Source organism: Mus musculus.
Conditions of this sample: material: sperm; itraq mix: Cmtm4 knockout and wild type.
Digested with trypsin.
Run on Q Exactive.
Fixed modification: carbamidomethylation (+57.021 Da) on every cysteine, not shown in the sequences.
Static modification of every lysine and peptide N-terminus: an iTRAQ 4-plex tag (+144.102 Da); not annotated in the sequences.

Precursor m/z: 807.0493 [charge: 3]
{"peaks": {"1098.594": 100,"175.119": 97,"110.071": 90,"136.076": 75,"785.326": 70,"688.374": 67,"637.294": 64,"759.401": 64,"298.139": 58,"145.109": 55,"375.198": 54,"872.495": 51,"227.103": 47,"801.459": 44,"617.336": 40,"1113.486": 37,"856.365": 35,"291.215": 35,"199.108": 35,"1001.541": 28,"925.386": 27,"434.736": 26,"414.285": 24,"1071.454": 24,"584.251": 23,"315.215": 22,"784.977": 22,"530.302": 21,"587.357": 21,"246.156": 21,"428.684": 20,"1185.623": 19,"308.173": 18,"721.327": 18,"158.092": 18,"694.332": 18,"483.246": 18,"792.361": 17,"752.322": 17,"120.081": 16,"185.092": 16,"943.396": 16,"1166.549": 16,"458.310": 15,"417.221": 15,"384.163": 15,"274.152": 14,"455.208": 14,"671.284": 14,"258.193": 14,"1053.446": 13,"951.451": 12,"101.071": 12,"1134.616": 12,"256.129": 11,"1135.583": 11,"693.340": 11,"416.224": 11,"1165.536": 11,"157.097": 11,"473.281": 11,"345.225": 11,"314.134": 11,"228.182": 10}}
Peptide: YM(ox)ESNASQYSPEALASIQNR [confident]
Modified residues: oxidation on M2; Formula: C99[13C]3H159N28[15N]O37S; Share of listed intensity explained: 59%; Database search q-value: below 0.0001; Source protein: EF-hand domain-containing protein 1 (Efhc1, Q9D9T8); Position in protein: 515-534; Species: Mus musculus
Annotated peaks: 101.071 (Q immonium) | 136.076 (Y immonium) | 145.109 (whole tag) | 157.097 (internal SP-28) | 158.092 (y1-17) | 175.119 (y1) | 185.092 (internal SP) | 199.108 (internal PE-28) | 227.103 (internal PE) | 298.139 (internal PEA) | 308.173 (b1) | 314.134 (internal SPE) | 417.221 (y3) | 455.208 (b2) | 530.302 (y4) | 584.251 (b3) | 617.336 (y5) | 671.284 (b4) | 688.374 (y6) | 721.327 (b5-64) | 785.326 (b5) | 792.361 (b6-64) | 801.459 (y7) | 856.365 (b6) | 872.495 (y8) | 925.386 (b7-18) | 943.396 (b7) | 1001.541 (y9) | 1053.446 (b8-18) | 1071.454 (b8) | 1098.594 (y10) | 1185.623 (y11)